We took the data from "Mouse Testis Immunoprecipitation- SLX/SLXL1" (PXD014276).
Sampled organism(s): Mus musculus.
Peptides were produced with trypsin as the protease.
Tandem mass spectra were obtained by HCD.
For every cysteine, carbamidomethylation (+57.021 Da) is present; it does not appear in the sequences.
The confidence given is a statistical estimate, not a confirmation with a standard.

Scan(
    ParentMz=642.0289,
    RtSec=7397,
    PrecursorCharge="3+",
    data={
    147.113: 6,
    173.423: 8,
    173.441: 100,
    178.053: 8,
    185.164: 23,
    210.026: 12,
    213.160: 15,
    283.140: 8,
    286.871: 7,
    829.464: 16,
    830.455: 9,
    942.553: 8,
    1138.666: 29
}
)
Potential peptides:
- LVVNSLCPVIFGHELVK 0.90
Mods: only the fixed ones | Molecular formula: C89H146N22O23S | Calculated monoisotopic mass: 1923.0652 Da | Mass error: -0.2 ppm | Intensity explained: 39% | Bond coverage: 5 of 16 | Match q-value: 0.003 | Source protein: DNA helicase MCM8 (Mcm8, Q9CWV1) | Protein positions: 398-414 | Protein's organism: Mus musculus
Annotated peaks: 147.11 -> y1; 185.16 -> a2; 213.16 -> b2; 829.46 -> y7; 942.55 -> y8; 1138.67 -> y10